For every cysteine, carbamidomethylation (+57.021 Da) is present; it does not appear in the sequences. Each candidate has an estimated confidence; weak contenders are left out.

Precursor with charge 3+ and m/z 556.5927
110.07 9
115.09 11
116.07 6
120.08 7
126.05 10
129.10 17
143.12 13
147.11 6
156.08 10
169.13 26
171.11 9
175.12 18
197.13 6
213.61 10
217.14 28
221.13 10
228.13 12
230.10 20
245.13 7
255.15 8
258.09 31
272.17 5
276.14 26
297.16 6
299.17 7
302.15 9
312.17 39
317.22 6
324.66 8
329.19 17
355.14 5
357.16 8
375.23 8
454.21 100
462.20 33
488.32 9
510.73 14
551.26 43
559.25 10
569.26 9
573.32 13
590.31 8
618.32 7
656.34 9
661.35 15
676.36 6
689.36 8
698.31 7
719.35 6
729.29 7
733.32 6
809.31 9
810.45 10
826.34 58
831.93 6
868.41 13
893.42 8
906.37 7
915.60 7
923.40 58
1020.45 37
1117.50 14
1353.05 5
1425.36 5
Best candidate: PCPVPPPPPCCHPR (99%)
Mods: only the fixed ones
Elemental formula: C72H110N22O18S3
Monoisotopic mass: 1666.7531 Da
Share of listed intensity explained: 55%
Bonds covered: 11 of 13
Marked peaks:
175.12	y1
272.17	y2
569.26	y4
729.29	y5
826.34	y6
923.40	y7
462.20	y7++
1020.45	y8
510.73	y8++
1117.50	y9
559.25	y9++
258.09	b2
355.14	b3
454.21	b4
551.26	b5
255.15	y2-NH3
809.31	y6-NH3
906.37	y7-NH3
230.10	a2
169.13	int PV-CO
197.13	int PV
357.16	int CPV
110.07	imm H

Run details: This one is from Homo sapiens. Conditions of this sample: clinical group: histologically normal; time: adult; material: gallbladder; extract: basic reversed-phase peptide fractionation; method: basic reversed-phase fractionation, LTQ Orbitrap Elite; fraction: 06. The fragmentation method was HCD.